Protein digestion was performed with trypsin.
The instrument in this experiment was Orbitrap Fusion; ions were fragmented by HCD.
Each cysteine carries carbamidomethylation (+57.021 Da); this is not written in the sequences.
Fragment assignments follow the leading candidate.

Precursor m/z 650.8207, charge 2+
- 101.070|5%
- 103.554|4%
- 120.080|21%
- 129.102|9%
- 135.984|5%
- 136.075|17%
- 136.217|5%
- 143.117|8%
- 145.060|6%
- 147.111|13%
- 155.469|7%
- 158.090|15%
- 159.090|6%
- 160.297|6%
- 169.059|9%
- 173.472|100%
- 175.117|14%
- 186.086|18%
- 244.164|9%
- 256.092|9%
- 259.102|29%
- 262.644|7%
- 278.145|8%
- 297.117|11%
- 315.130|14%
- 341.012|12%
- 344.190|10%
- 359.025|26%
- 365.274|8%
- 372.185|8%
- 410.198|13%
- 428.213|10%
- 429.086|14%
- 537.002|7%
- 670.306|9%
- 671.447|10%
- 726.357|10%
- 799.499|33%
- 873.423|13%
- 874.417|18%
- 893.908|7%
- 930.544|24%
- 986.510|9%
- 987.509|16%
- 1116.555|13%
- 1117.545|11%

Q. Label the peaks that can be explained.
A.
175.117  y1
726.357  y5
873.423  y6
986.510  y7
186.086  b2
315.130  b3
428.213  b4
169.059  b2-NH3
297.117  b3-H2O
410.198  b4-H2O
158.090  a2
101.070  immonium Q
120.080  immonium F

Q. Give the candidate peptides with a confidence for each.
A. NAELFEQFFR
Probability: 99%